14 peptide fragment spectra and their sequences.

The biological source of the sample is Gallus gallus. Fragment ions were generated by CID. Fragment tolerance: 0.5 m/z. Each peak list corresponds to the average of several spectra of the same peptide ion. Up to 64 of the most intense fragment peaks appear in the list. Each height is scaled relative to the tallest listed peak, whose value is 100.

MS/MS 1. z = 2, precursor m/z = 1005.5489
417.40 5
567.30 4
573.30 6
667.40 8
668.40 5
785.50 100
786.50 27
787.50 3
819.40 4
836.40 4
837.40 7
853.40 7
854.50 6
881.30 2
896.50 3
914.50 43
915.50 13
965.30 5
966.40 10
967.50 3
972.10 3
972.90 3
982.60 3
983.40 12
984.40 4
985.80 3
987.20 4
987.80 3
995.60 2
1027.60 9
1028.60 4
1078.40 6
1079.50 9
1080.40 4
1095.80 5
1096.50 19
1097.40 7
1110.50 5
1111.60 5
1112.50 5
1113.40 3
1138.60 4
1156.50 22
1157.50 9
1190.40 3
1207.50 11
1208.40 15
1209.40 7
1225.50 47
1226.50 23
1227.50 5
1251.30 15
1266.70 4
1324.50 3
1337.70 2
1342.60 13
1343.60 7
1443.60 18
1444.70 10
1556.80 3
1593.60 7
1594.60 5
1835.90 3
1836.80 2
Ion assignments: 417.40 (y3+); 567.30 (b5+); 573.30 (y5+); 785.50 (y7+); 786.50 (y7+ isotope); 836.40 (b7-H2O+); 837.40 (b7-NH3+); 896.50 (y8-H2O+); 914.50 (y8+); 915.50 (y8+ isotope); 966.40 (b8-NH3+); 967.50 (b8-NH3+ isotope); 983.40 (b8+); 984.40 (b8+ isotope); 1027.60 (y9+); 1028.60 (y9+ isotope); 1079.50 (b9-NH3+); 1080.40 (b9-NH3+ isotope); 1096.50 (b9+); 1097.40 (b9+ isotope); 1138.60 (y10-H2O+); 1156.50 (y10+); 1157.50 (y10+ isotope); 1207.50 (b10-H2O+); 1208.40 (b10-NH3+); 1209.40 (b10-NH3+ isotope); 1225.50 (b10+); 1226.50 (b10+ isotope); 1324.50 (y11-H2O+); 1342.60 (y11+); 1343.60 (y11+ isotope); 1443.60 (y12+); 1444.70 (y12+ isotope); 1556.80 (y13+); 1593.60 (b14+); 1594.60 (b14+ isotope); 1835.90 (b16+); 1836.80 (b16+ isotope)
Shortlist:
1) LLNLITWELEPDGVLER: 0.99

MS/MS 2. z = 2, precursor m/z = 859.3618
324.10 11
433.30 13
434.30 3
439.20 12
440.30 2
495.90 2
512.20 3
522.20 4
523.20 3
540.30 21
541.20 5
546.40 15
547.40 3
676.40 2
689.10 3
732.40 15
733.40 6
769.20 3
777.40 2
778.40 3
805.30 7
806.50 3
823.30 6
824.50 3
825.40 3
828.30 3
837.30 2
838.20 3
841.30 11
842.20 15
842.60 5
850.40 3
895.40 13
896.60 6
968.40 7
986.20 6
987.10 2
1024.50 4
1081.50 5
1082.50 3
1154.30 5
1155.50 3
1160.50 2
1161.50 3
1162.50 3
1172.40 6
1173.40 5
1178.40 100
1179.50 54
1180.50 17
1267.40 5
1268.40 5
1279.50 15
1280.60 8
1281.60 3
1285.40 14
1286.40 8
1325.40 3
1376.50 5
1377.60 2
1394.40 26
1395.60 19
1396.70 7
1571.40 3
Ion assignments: 324.10 (b2+); 433.30 (y4+); 434.30 (y4+ isotope); 439.20 (b3+); 440.30 (b3+ isotope); 512.20 (a4+); 522.20 (b4-H2O+); 540.30 (b4+); 546.40 (y5+); 547.40 (y5+ isotope); 676.40 (b6-H2O+); 732.40 (y6+); 733.40 (y6+ isotope); 805.30 (b7-H2O+); 823.30 (b7+); 850.40 (p-H2O++); 895.40 (y7+); 896.60 (y7+ isotope); 968.40 (b8-H2O+); 986.20 (b8+); 987.10 (b8+ isotope); 1024.50 (y8+); 1081.50 (y9+); 1082.50 (y9+ isotope); 1154.30 (b9-H2O+); 1155.50 (b9-H2O+ isotope); 1160.50 (y10-H2O+); 1161.50 (y10-NH3+); 1172.40 (b9+); 1173.40 (b9+ isotope); 1178.40 (y10+); 1179.50 (y10+ isotope); 1267.40 (b10-H2O+); 1268.40 (b10-H2O+ isotope); 1279.50 (y11+); 1280.60 (y11+ isotope); 1285.40 (b10+); 1286.40 (b10+ isotope); 1376.50 (y12-H2O+); 1394.40 (y12+); 1395.60 (y12+ isotope)
Shortlist:
1) YC(cam)DTPGEYWLGNDK: 0.99

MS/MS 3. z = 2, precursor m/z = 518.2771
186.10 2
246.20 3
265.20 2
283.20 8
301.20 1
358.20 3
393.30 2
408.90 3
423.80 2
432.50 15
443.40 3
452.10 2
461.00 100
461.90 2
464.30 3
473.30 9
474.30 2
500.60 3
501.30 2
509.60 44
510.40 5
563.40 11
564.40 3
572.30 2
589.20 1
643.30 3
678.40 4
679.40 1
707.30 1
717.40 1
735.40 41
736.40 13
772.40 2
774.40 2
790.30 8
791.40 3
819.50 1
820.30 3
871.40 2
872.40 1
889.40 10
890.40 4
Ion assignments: 246.20 (y2+); 283.20 (b3-H2O+); 301.20 (b3+); 358.20 (b4+); 393.30 (y3+); 432.50 (y8++); 461.00 (y9++); 464.30 (y4+); 473.30 (b5+); 474.30 (b5+ isotope); 509.60 (p-H2O++); 563.40 (y5+); 564.40 (y5+ isotope); 572.30 (b6+); 643.30 (b7+); 678.40 (y6+); 679.40 (y6+ isotope); 717.40 (y7-H2O+); 735.40 (y7+); 736.40 (y7+ isotope); 772.40 (b8-H2O+); 790.30 (b8+); 791.40 (b8+ isotope); 871.40 (b9-H2O+); 889.40 (b9+); 890.40 (b9+ isotope)
Shortlist:
1) DGKGDVAFVK: 0.99

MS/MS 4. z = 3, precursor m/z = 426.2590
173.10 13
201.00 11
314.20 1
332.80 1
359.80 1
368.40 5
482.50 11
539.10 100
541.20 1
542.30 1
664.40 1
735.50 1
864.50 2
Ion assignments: 173.10 (a2+); 201.00 (b2+); 314.20 (b3+); 368.40 (y7++); 482.50 (y9++); 539.10 (y10++); 542.30 (b5+); 664.40 (y6+); 735.50 (y7+); 864.50 (y8+)
Shortlist:
1) TVIVEAPIHGLK: 0.90

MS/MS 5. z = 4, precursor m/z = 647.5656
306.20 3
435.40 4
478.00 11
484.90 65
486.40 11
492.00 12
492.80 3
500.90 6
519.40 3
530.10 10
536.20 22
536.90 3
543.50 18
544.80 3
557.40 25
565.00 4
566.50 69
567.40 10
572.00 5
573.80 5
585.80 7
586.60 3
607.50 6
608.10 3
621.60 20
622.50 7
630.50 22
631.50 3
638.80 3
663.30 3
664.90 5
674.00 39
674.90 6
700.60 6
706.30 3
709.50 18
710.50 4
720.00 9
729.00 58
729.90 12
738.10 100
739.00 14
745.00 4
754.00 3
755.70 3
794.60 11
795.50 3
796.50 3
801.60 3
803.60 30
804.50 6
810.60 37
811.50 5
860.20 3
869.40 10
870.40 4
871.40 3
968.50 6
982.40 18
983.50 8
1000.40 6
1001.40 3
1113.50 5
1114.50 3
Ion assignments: 306.20 (y2+); 484.90 (y8++); 492.00 (b8++); 536.20 (y14+++); 557.40 (b9++); 566.50 (y9++); 607.50 (b5+); 621.60 (b11++); 630.50 (y10++); 674.00 (y11++); 706.30 (b6+); 709.50 (y12++); 720.00 (b13-H2O++); 729.00 (b13++); 738.10 (y13++); 794.60 (y14-H2O++); 803.60 (y14++); 810.60 (b14++); 869.40 (b7+); 870.40 (b7+ isotope); 968.50 (y8+)
Shortlist:
1) LLGHWVYIMGASQYPPHMAEMR: 0.99

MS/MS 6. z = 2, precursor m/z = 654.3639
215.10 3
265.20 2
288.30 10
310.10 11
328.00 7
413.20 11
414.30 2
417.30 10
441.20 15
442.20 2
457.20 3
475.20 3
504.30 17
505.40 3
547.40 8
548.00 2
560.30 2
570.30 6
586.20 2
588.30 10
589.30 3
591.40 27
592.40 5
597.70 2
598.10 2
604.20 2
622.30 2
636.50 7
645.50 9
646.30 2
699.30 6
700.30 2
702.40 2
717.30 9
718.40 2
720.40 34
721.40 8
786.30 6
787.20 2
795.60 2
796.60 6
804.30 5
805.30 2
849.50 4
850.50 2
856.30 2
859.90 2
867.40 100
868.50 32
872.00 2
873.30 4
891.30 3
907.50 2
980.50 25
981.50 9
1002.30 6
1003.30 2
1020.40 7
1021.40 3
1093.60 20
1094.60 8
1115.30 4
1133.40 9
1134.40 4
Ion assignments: 215.10 (b2+); 288.30 (y2+); 310.10 (b3-H2O+); 413.20 (a4+); 417.30 (y3+); 441.20 (b4+); 442.20 (b4+ isotope); 504.30 (y4+); 505.40 (y4+ isotope); 547.40 (y9++); 570.30 (b5-H2O+); 588.30 (b5+); 589.30 (b5+ isotope); 591.40 (y5+); 592.40 (y5+ isotope); 645.50 (p-H2O++); 699.30 (b6-H2O+); 700.30 (b6-H2O+ isotope); 702.40 (y6-H2O+); 717.30 (b6+); 718.40 (b6+ isotope); 720.40 (y6+); 721.40 (y6+ isotope); 786.30 (b7-H2O+); 787.20 (b7-H2O+ isotope); 804.30 (b7+); 805.30 (b7+ isotope); 849.50 (y7-H2O+); 867.40 (y7+); 868.50 (y7+ isotope); 891.30 (b8+); 980.50 (y8+); 981.50 (y8+ isotope); 1020.40 (b9+); 1021.40 (b9+ isotope); 1093.60 (y9+); 1094.60 (y9+ isotope); 1133.40 (b10+); 1134.40 (b10+ isotope)
Shortlist:
1) ITLIFESSEIR: 0.99

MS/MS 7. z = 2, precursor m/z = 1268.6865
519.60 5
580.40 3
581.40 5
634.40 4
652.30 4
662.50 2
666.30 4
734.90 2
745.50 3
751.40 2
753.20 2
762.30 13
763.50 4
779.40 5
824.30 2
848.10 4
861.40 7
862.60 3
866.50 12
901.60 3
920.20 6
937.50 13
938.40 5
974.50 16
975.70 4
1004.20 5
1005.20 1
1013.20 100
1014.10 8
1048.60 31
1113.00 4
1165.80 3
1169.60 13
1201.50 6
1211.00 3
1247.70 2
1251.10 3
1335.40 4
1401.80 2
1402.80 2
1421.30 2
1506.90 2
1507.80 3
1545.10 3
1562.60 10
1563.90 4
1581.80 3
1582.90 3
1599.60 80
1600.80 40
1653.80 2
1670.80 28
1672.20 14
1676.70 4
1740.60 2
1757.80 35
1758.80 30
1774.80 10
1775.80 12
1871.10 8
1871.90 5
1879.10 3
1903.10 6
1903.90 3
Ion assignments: 581.40 (a6+); 634.40 (y5+); 666.30 (b7+); 762.30 (y6+); 779.40 (b8+); 861.40 (y7+); 862.60 (y7+ isotope); 866.50 (b9+); 937.50 (b10+); 938.40 (b10+ isotope); 974.50 (y8+); 1013.20 (y19++); 1048.60 (y20++); 1113.00 (y21++); 1169.60 (y22++); 1201.50 (y10+); 1401.80 (y12+); 1402.80 (y12+ isotope); 1562.60 (b16+); 1581.80 (y14-H2O+); 1582.90 (y14-H2O+ isotope); 1599.60 (y14+); 1653.80 (y15-NH3+); 1670.80 (y15+); 1757.80 (y16+); 1758.80 (y16+ isotope); 1774.80 (b18+); 1775.80 (b18+ isotope); 1871.10 (y17+); 1871.90 (y17+ isotope); 1903.10 (b19+); 1903.90 (b19+ isotope)
Shortlist:
1) VVLEAPGLSAPTEANILVQDFPQK: 0.99

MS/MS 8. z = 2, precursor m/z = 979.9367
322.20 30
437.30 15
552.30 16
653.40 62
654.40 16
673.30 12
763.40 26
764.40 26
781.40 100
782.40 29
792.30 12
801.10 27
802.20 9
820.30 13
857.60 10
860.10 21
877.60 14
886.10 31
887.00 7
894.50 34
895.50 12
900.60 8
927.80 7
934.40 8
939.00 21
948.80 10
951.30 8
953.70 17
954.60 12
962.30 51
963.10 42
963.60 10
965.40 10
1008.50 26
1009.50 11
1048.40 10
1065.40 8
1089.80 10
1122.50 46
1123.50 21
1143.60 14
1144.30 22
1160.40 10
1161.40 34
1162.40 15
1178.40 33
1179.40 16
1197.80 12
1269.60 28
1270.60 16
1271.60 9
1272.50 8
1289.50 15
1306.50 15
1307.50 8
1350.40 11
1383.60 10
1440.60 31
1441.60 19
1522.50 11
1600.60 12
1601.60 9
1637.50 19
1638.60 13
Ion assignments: 322.20 (y2+); 437.30 (y3+); 552.30 (y4+); 653.40 (y5+); 654.40 (y5+ isotope); 673.30 (b7-NH3+); 763.40 (y6-H2O+); 764.40 (y6-NH3+); 781.40 (y6+); 782.40 (y6+ isotope); 801.10 (y13++); 820.30 (b8-NH3+); 857.60 (y14++); 886.10 (y15++); 894.50 (y7+); 895.50 (y7+ isotope); 934.40 (b9-NH3+); 951.30 (b9+); 1008.50 (y8+); 1009.50 (y8+ isotope); 1048.40 (b10-NH3+); 1065.40 (b10+); 1122.50 (y9+); 1123.50 (y9+ isotope); 1178.40 (b11+); 1179.40 (b11+ isotope); 1269.60 (y10+); 1270.60 (y10+ isotope); 1289.50 (b12-NH3+); 1306.50 (b12+); 1307.50 (b12+ isotope); 1383.60 (y11+); 1440.60 (y12+); 1441.60 (y12+ isotope); 1600.60 (y13+); 1601.60 (y13+ isotope)
Shortlist:
1) TSGLC(cam)GNFNNIQTDDFR: 0.99

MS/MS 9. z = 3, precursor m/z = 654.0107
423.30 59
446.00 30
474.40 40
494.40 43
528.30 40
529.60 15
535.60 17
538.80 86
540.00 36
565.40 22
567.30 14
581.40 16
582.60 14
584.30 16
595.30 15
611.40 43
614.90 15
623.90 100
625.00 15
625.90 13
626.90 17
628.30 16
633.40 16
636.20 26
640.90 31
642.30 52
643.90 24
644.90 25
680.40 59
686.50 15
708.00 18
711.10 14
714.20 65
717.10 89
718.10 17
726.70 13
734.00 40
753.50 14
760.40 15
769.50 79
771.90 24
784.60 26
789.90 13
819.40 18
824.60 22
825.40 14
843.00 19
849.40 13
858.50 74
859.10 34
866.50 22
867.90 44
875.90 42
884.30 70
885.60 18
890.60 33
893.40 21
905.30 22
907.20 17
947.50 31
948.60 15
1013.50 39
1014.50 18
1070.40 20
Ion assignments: 423.30 (y3+); 474.40 (y9++); 494.40 (y4+); 528.30 (b5+); 538.80 (y10++); 565.40 (y5+); 584.30 (b11++); 595.30 (y11++); 623.90 (y12++); 640.90 (b12++); 680.40 (y6+); 714.20 (b6+); 717.10 (y13++); 734.00 (b14++); 769.50 (b15++); 843.00 (b16++); 866.50 (b8-H2O+); 867.90 (y16++); 890.60 (y8+); 893.40 (b17++); 947.50 (y9+); 948.60 (y9+ isotope); 1013.50 (b9+); 1014.50 (b9+ isotope); 1070.40 (b10+)
Shortlist:
1) LISDVWGIEGPIDAAFTR: 0.99

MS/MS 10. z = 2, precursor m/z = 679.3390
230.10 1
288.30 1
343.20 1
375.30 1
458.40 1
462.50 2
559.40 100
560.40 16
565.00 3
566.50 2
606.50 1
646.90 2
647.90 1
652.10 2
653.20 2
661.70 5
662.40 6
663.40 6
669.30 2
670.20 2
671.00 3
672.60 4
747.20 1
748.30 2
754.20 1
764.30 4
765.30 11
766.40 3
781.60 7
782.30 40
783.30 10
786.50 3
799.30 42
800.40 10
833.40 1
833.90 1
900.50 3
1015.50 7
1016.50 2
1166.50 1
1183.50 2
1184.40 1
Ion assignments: 559.40 (y5+); 560.40 (y5+ isotope); 565.00 (y10++); 672.60 (y6+); 782.30 (b7-NH3+); 783.30 (b7-NH3+ isotope); 786.50 (y7+); 799.30 (b7+); 800.40 (b7+ isotope); 900.50 (y8+); 1015.50 (y9+); 1016.50 (y9+ isotope); 1183.50 (b11+); 1184.40 (b11+ isotope)
Shortlist:
1) DNLDNNIPSSLR: 0.99

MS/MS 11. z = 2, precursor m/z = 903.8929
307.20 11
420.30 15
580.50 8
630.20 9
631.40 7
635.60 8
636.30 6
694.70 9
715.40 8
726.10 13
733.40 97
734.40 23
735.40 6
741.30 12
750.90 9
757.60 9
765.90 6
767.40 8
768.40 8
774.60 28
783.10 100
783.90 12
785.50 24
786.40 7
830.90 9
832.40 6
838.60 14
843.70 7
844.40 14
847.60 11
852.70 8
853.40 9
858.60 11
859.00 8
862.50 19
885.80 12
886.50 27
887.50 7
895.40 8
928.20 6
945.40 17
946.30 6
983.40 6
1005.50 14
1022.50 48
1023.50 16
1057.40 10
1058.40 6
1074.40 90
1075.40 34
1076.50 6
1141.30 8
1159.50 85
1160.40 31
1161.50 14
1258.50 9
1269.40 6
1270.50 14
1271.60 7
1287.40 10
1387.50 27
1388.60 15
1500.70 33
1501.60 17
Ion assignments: 307.20 (y2+); 420.30 (y3+); 580.50 (y9++); 636.30 (y5+); 715.40 (y6-H2O+); 726.10 (y11++); 733.40 (y6+); 734.40 (y6+ isotope); 750.90 (b12++); 767.40 (b6-H2O+); 768.40 (b6-NH3+); 783.10 (y12++); 785.50 (b6+); 786.40 (b6+ isotope); 830.90 (b13++); 844.40 (y7-H2O+); 847.60 (y13++); 862.50 (y7+); 945.40 (b7+); 946.30 (b7+ isotope); 1005.50 (y8-NH3+); 1022.50 (y8+); 1023.50 (y8+ isotope); 1057.40 (b8-NH3+); 1058.40 (b8-NH3+ isotope); 1074.40 (b8+); 1075.40 (b8+ isotope); 1159.50 (y9+); 1160.40 (y9+ isotope); 1258.50 (b10+); 1270.50 (y10-NH3+); 1271.60 (y10-NH3+ isotope); 1387.50 (b11+); 1388.60 (b11+ isotope); 1500.70 (b12+); 1501.60 (b12+ isotope)
Shortlist:
1) IENYQHC(cam)EPSELC(cam)K: 0.99

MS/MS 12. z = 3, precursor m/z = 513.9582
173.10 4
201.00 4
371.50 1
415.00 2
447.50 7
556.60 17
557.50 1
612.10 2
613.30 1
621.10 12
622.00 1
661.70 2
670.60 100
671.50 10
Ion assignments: 173.10 (a2+); 201.00 (b2+); 447.50 (y12+++); 556.60 (y10++); 621.10 (y11++); 670.60 (y12++)
Shortlist:
1) TVVEPADRNAAIKR: 0.90

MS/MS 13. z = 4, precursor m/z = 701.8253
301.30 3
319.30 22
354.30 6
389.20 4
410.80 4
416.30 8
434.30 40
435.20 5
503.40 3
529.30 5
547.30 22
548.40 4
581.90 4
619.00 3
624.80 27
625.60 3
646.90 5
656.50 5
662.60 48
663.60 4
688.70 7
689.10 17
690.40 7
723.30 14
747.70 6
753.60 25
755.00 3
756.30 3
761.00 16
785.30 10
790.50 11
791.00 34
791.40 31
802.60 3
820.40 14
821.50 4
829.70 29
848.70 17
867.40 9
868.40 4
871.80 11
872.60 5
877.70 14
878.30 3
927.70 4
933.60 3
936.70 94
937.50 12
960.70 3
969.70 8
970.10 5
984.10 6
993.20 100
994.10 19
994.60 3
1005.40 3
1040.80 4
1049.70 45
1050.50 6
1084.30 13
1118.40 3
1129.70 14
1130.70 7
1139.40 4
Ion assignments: 301.30 (y3-H2O+); 319.30 (y3+); 416.30 (y4-H2O+); 434.30 (y4+); 435.20 (y4+ isotope); 529.30 (y5-H2O+); 547.30 (y5+); 548.40 (y5+ isotope); 624.80 (b16+++); 662.60 (b17+++); 690.40 (y6-NH3+); 753.60 (b19+++); 790.50 (b14++ or y13-H2O++); 791.40 (b20+++); 820.40 (y7+); 821.50 (y7+ isotope); 829.70 (b21+++); 848.70 (b22+++); 867.40 (b8+); 868.40 (b8+ isotope); 877.70 (b23+++); 933.60 (y8+); 936.70 (b16++); 969.70 (y16++); 993.20 (b17++); 1049.70 (b18++); 1129.70 (b19++)
Shortlist:
1) HTTVNENAPDQKDEYELLC(cam)LDGSR: 0.99

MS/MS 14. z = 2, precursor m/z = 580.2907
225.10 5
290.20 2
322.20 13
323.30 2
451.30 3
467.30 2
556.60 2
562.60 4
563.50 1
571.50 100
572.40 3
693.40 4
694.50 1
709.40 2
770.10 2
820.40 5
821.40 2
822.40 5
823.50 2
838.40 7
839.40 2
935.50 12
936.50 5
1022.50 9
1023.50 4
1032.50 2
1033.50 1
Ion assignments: 225.10 (b2+); 322.20 (y2+); 451.30 (y3+); 467.30 (b4+); 571.50 (p-H2O++); 693.40 (y5+); 694.50 (y5+ isotope); 709.40 (b6+); 820.40 (b7-H2O+); 822.40 (y6+); 823.50 (y6+ isotope); 838.40 (b7+); 839.40 (b7+ isotope); 935.50 (y7+); 936.50 (y7+ isotope); 1022.50 (y8+); 1023.50 (y8+ isotope)
Shortlist:
1) HSLELEEFR: 0.99